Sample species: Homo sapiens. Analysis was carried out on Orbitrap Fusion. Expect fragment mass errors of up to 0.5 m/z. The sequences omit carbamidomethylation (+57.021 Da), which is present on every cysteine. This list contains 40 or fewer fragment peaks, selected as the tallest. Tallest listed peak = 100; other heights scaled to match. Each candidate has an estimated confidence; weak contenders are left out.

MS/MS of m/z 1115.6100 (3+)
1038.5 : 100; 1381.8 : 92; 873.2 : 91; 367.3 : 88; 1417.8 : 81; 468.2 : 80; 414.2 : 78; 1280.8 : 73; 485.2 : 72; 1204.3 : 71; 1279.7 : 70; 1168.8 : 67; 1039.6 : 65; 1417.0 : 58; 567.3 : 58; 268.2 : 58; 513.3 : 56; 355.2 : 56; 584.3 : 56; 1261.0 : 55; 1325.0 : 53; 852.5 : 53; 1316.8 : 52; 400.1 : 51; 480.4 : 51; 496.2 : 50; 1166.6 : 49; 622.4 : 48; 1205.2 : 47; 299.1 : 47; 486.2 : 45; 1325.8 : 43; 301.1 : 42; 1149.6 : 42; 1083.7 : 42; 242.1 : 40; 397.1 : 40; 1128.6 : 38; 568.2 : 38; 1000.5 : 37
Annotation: 268.2 = y2, 367.3 = y3, 400.1 = b4, 480.4 = y4, 513.3 = b5, 567.3 = b6-NH3, 584.3 = b6, 622.4 = y6, 852.5 = y8, 1038.5 = y10, 1039.6 = y10 iso1, 1083.7 = y19 2+, 1166.6 = y11, 1168.8 = y21 2+, 1204.3 = y22 2+, 1261.0 = y23 2+, 1279.7 = y12, 1280.8 = b13, 1325.0 = y24 2+, 1417.0 = y26 2+
Possible sequences: {"VADNLAIQLAAVTEDK(+8.01)YEILQSVDDAAIVIK(+8.01)": "99%"}
Modified residues: a heavy SILAC label on K16 and a heavy SILAC label on K31; Theoretical neutral mass: 3343.8098 Da; Explained intensity: 52%; From protein: Interleukin enhancer-binding factor 3 (ILF3, Q12906); Protein positions: 128-158; Species: Homo sapiens; Precursor neutral mass: 3343.808 Da; Order taken from the database: V1-N4, A11-V12, E14-I19, S22-V23, I30-K31